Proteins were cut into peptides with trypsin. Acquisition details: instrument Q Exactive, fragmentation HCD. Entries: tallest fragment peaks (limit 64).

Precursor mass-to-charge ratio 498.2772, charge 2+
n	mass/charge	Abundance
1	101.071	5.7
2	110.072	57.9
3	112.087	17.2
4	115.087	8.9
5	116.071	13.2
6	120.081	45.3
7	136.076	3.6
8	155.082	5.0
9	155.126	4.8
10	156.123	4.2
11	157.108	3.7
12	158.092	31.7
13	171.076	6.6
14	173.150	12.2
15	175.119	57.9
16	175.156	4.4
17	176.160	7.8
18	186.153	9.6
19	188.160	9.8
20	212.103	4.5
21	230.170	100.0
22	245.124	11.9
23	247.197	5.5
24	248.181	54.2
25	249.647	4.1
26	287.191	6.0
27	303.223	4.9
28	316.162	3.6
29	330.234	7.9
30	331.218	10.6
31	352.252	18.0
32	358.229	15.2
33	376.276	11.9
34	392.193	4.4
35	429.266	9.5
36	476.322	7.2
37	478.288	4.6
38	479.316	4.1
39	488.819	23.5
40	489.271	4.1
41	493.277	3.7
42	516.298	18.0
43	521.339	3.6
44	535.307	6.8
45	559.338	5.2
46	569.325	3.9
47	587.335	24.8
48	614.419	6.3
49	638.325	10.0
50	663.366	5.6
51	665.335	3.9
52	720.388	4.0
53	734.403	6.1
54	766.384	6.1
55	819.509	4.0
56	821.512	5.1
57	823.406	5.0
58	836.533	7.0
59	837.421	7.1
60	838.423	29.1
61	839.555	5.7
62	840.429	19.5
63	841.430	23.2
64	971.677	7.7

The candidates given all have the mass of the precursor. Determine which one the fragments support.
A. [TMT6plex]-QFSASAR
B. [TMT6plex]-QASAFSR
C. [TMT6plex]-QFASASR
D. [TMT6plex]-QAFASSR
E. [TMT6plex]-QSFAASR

(B)
Matched b and y ions per candidate: 4 for A, 7 for B, 5 for C, 5 for D and 5 for E.

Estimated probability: 99%
Ion assignments: {"175.119": "y1", "638.325": "y6", "358.229": "b1", "429.266": "b2", "516.298": "b3", "587.335": "b4", "734.403": "b5", "157.108": "y1-H2O", "158.092": "y1-NH3", "245.124": "y2-NH3", "392.193": "y3-NH3", "569.325": "b4-H2O", "330.234": "a1", "559.338": "a4", "489.271": "prec-H2O^2", "101.071": "immonium Q", "112.087": "immonium R-NH3", "120.081": "immonium F", "230.170": "tag ion"}